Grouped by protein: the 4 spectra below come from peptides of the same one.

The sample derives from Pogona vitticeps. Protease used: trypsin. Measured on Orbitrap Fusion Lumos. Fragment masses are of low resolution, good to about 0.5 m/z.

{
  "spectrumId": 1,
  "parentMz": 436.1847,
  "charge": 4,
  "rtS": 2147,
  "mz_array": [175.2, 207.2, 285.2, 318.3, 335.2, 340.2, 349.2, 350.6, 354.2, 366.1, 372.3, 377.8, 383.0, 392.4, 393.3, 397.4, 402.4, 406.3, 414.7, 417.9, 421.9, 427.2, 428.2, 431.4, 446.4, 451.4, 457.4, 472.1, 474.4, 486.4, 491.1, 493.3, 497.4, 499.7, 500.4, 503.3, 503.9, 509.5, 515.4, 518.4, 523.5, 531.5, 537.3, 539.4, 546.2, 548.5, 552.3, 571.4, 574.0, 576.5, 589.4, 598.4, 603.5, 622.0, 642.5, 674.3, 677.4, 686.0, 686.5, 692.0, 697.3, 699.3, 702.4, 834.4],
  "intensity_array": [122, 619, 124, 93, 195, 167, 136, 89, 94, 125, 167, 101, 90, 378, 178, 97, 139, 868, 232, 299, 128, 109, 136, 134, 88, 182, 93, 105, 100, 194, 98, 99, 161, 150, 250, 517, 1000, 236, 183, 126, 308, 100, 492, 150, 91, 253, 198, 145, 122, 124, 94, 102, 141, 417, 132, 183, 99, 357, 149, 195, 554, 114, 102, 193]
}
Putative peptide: SFHKTC[Carbamidomethyl]FHC[Carbamidomethyl]MAC[Carbamidomethyl]R 99%
Ion assignments:
y1 175.2
y2 335.2
y3 406.3
y4 537.3
y5 697.3
y6 834.4
y6^2 417.9
y8^2 571.4
y9^2 622.0
y10^2 686.0
y11^3 503.3
b4 500.4
b8^2 523.5
b9^2 603.5
b3-H2O 354.2
a2 207.2
y5^2 or b8^3 349.2
b3 or b6-H2O^2 372.3

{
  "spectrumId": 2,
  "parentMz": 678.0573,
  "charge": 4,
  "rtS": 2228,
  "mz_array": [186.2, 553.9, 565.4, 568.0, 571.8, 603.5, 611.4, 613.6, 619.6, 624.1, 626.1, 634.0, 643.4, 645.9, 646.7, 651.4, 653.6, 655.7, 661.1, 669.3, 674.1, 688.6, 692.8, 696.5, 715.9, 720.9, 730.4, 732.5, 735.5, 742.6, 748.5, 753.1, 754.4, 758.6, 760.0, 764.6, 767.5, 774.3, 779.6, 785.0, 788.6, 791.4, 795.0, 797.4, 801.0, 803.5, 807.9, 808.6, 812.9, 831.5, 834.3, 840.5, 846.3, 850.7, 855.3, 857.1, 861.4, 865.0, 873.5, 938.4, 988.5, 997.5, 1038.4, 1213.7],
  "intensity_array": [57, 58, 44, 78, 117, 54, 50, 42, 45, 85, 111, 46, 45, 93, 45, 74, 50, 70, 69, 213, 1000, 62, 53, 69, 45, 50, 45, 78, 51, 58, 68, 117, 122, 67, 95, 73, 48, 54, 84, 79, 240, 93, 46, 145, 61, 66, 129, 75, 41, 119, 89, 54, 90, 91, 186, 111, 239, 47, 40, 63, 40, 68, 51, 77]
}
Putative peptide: C[Carbamidomethyl]GAC[Carbamidomethyl]GKTVYHAEEIQC[Carbamidomethyl]NGRSFHK 99%
Ion assignments:
y10^2 624.1
y11^2 688.6
y12^2 753.1
y13^2 788.6
y14^2 857.1
y14^3 571.8
y15^2 938.4
y15^3 626.1
y20^3 807.9
y21^3 831.5
y22^3 850.7
b8 834.3
b9 997.5
b11^2 603.5
b13^2 732.5
b21^2 1213.7
b22^3 855.3
y19^3 or b20-H2O^3 754.4

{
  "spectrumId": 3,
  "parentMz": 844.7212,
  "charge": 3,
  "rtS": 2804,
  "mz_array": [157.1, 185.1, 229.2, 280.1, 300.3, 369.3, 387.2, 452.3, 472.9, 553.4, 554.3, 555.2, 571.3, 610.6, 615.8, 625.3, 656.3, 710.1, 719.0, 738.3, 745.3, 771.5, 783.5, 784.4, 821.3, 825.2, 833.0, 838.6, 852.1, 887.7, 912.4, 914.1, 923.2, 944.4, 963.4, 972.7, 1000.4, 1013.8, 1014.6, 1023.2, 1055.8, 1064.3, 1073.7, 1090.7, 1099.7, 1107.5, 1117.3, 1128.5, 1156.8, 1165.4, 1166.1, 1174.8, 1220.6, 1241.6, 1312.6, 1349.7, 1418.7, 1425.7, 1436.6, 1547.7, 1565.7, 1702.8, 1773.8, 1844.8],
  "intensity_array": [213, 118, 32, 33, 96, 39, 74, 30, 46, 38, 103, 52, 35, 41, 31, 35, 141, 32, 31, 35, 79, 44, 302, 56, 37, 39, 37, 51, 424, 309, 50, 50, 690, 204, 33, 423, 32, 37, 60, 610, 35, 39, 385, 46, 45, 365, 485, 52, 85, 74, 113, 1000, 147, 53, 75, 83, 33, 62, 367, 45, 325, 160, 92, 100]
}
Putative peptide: ALDSTTVAAHESEIYC[Carbamidomethyl]KTC[Carbamidomethyl]YGR 99%
Ion assignments:
y5 656.3
y7 944.4
y7^2 472.9
y8 1107.5
y8^2 554.3
y9 1220.6
y10 1349.7
y11 1436.6
y11^2 719.0
y12 1565.7
y12^2 783.5
y13 1702.8
y13^2 852.1
y14 1773.8
y14^2 887.7
y15 1844.8
y15^2 923.2
y15^3 615.8
y16^2 972.7
y17^2 1023.2
y18^2 1073.7
y19^2 1117.3
y20^2 1174.8
b2 185.1
b3 300.3
b4 387.2
b13 1312.6
b14 1425.7
y11-H2O 1418.7
y12-H2O 1547.7
y15-H2O^2 914.1
b4-H2O 369.3
b6-H2O 571.3
y1-H2O or a2 157.1

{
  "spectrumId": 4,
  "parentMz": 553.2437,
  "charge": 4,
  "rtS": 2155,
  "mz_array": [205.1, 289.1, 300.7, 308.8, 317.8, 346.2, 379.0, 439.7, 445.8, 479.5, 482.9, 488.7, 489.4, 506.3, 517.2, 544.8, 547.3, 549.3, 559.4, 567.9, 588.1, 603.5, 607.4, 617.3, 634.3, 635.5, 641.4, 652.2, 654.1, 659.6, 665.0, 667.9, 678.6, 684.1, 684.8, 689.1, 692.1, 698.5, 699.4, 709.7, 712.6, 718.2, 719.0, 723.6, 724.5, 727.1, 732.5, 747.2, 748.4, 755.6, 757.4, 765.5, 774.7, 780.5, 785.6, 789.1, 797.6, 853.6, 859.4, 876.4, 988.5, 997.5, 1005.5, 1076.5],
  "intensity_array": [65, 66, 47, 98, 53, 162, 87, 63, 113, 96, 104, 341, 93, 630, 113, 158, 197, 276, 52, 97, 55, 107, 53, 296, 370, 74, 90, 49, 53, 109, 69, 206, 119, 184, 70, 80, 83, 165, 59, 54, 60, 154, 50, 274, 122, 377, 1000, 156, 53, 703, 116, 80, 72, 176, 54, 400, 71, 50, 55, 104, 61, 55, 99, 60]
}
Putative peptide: C[Carbamidomethyl]GAC[Carbamidomethyl]GKTVYHAEEIQC[Carbamidomethyl]NGR 99%
Ion assignments:
y3 346.2
y4 506.3
y7 876.4
y8 1005.5
y9 1076.5
y10^2 607.4
y11^2 689.1
y16^3 641.4
y18^3 684.1
b3 289.1
b9 997.5
b10^2 567.9
b10^3 379.0
b11^2 603.5
b12^2 667.9
b12^3 445.8
b13^2 732.5
b13^3 488.7
y7-NH3 859.4
b6-NH3 or y5-NH3 617.3
y5 or b6 634.3
y13^2 or b14^2 789.1

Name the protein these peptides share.
Cysteine and glycine-rich protein 3 (CSRP3, A0A6J0SQ70).

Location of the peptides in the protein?
CGACGKTVYHAEEIQCNGR (10-28), CGACGKTVYHAEEIQCNGRSFHK (10-32), SFHKTCFHCMACR (29-41), ALDSTTVAAHESEIYCKTCYGR (43-64).

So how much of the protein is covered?
Out of 194 residues, 54; that is 28%.